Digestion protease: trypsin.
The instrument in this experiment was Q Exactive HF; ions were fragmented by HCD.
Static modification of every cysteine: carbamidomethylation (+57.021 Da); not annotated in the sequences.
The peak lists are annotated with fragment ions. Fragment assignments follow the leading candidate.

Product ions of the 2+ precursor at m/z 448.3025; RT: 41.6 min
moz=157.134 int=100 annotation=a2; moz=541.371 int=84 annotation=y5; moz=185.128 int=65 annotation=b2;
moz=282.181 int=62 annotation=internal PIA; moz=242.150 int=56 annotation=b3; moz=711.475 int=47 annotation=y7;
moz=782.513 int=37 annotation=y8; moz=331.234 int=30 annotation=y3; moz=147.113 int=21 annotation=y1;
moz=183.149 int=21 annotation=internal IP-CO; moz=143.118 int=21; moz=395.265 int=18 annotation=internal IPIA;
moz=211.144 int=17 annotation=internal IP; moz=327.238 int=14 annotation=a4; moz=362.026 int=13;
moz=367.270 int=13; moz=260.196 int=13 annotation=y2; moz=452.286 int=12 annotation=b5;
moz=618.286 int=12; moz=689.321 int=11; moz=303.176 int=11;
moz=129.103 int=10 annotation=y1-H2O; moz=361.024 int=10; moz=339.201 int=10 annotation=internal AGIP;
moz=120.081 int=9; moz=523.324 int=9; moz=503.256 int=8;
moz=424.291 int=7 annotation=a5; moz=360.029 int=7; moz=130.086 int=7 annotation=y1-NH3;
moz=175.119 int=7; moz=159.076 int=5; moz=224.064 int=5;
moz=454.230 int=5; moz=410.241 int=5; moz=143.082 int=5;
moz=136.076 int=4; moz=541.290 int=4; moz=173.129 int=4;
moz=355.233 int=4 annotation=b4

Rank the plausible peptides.
LAGIPIAIK (99%)

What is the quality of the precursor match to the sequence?
The m/z calculates to 448.3024, so the error is +0.2 ppm.

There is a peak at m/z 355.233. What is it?
m/z 355.233: b4, the first 4 residues (LAGI), charge 1+.

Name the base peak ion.
The annotation at m/z 157.134 is a2, which stands for the first 2 residues (LA), charge 1+, minus CO.

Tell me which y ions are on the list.
y1, y2, y3, y5, y7 and y8.